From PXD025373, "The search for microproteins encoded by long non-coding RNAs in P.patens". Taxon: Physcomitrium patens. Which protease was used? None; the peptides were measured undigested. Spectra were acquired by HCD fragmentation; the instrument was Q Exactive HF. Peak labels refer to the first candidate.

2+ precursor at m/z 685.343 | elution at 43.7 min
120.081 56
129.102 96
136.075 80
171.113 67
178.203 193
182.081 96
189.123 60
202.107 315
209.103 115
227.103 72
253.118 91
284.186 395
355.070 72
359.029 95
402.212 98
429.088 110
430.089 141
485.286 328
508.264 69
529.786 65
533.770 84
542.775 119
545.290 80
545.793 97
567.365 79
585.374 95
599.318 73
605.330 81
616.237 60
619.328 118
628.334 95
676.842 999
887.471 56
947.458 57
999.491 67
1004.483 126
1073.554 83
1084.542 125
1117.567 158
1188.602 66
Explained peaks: 182.081 y1 | 253.118 y2 | 999.491 y9 | 171.113 b2 | 947.458 b9 | 1004.483 b10 | 1117.567 b11 | 1188.602 b12 | 136.075 imm(Y)
Peptide: LGAETTRSMGLAY
P(correct): 99%
Alternatives: none
Mods: none
Formula: C58H96N16O20S
Calculated monoisotopic mass: 1368.6708 Da
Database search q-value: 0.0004
Species: Physcomitrium patens
Neutral mass: 1368.671 Da